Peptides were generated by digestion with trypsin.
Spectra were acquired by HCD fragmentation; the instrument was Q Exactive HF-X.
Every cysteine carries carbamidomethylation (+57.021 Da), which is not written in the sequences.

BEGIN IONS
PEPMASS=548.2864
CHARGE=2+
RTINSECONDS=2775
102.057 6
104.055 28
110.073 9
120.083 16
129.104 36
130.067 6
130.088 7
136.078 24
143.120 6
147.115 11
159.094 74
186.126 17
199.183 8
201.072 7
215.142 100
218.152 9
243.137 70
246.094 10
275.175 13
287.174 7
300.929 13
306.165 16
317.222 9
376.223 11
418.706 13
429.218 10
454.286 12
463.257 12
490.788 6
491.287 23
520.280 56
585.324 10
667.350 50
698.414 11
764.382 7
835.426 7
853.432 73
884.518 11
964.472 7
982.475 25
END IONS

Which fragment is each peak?
y2 +KA = 218.15, y3 +G = 275.18, y4 +T = 376.22, y5 +S = 463.26, y6 +G = 520.28, y7 +F = 667.35, y8 +W = 853.43, y9 +E = 982.48, b2 +IE = 243.14, b3 +W = 429.22, y8-H2O = 835.43, y8-NH3^2+ = 418.71, y9-H2O = 964.47, a2 = 215.14, int. GK = 186.13, int. TGK = 287.17, imm(E) = 102.06, imm(F) = 120.08, imm(W) = 159.09

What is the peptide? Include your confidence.
IEWFGSTGKA
Confidence: secure, 99%
Next best: none
Probable second peptide in the scan: MNNM[+15.9949]SYSVLMHGLK, 3+, precursor 547.60. Ions: y1 = 147.12, b2 = 246.09, y3 = 317.22, y4 = 454.29, y5 = 585.32, y6 = 698.41, y8 = 884.52